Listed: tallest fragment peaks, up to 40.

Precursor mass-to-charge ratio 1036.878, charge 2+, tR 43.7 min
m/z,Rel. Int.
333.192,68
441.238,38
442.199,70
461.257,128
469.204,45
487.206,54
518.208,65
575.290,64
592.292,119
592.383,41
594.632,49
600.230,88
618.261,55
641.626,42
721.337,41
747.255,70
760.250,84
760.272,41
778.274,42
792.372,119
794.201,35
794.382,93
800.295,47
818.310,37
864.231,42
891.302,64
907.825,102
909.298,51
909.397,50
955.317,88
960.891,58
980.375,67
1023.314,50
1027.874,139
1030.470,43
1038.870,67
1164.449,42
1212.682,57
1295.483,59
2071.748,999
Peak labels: 333.192: y2 +WK; 461.257: y3 +Q; 592.292: y4 +M; 721.337: y5 +E; 792.372: y6 +A; 1164.449: y8 +Y[Phospho]E; 1295.483: y9 +M; 907.825: y13(2+); 487.206: b4; 778.274: b6 +MC[Carbamidomethyl]; 909.298: b7 +M; 600.230: b5-H2O; 760.272: b6-H2O; 891.302: b7-H2O; 1027.874: prec-H2O(2+)
Possible sequences:
- EEDIMC[Carbamidomethyl]MY[Phospho]EAEMQWK | almost certain, 99%
Modified residues: carbamidomethylation on C6 and phosphorylation on Y8
Molecular formula: C84H126N19O32PS4
Theoretical neutral mass: 2071.7437 Da
Cleavages seen: 9 of 14
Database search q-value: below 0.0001
Species: Homo sapiens
Neutral mass: 2071.741 Da
Stretches of unproven order: D3-I4, M5-C6, Y8-E9, W14-K15

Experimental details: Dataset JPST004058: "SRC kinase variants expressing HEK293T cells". Taxon: Homo sapiens. The sample: strain: HEK293T; material: cell lysate; extract: TiO2 phosphopeptide enrichment. The proteins underwent trypsin digestion.